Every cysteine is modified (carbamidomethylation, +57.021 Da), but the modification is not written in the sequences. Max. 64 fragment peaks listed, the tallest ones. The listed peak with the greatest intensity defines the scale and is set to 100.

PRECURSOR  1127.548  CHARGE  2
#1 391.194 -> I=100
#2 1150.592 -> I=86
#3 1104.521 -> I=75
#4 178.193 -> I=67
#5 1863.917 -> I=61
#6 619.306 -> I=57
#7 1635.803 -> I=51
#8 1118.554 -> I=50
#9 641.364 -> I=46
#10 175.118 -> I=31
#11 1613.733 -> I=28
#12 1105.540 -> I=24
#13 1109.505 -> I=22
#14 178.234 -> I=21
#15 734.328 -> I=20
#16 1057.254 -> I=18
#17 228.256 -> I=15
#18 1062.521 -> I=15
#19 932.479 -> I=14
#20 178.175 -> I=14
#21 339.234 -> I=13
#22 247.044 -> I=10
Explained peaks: 175.118 (y1); 391.194 (y3); 619.306 (y5); 734.328 (y6); 1104.521 (y9); 1613.733 (y14); 641.364 (b5); 1150.592 (b10); 1635.803 (b14); 1863.917 (b16); 1118.554 (prec-H2O^2)
Proposed peptide: IRELEGHISDLQEDLDSER
Probability: 90%
Modified residues: none
Cleavages seen: 6 of 18
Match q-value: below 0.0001
From protein: Myosin-11 (MYH11, P35749)
Residues: 1113-1131

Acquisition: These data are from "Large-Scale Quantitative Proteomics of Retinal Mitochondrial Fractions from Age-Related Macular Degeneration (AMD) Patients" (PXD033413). The sample derives from Homo sapiens. Sample conditions: material: retinal pigment epithelium, organelle-enriched fraction; clinical group: no AMD (Minnesota Grading System stage 1). Proteins were digested with trypsin. Tandem mass spectra were obtained on Orbitrap Fusion Lumos.